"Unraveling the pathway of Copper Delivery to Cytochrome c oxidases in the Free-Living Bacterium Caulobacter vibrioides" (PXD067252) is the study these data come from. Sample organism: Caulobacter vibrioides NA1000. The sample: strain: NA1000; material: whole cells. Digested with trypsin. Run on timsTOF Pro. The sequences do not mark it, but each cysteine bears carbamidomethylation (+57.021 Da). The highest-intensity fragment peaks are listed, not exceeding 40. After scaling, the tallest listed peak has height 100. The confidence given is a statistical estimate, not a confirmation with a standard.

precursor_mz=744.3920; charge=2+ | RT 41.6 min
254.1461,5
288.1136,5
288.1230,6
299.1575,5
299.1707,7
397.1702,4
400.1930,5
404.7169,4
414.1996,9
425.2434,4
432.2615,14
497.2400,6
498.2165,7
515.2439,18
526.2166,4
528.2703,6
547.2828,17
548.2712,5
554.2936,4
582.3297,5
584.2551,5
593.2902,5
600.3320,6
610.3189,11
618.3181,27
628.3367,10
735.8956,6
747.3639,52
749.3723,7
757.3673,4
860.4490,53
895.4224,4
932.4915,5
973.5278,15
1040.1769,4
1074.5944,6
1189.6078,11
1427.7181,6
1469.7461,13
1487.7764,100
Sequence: ANIDTLIEADLSGR (99%)
Mods: none | Calculated monoisotopic mass: 1486.7627 Da | Mass error: +4.5 ppm | Intensity explained: 76% | Cleavages seen: 8 of 13 | Protein: Biotin synthesis protein bioC (bioC, A0A0H3C6I4) | Organism: Caulobacter vibrioides | Observed mass: 1486.769 Da | Stretches of unproven order: A1-I3, L11-R14
Matched peaks: 1487.7764 = precursor, 860.4490 = y8, 747.3639 = y7, 618.3181 = y6, 515.2439 = b5, 547.2828 = y5, 973.5278 = y9, 432.2615 = y4, 610.3189 = b6-H2O, 1189.6078 = y11, 628.3367 = b6, 414.1996 = b4, 498.2165 = b5-NH3, 299.1707 = b3, 497.2400 = b5-H2O, 600.3320 = a6, 1074.5944 = y10, 397.1702 = b4-NH3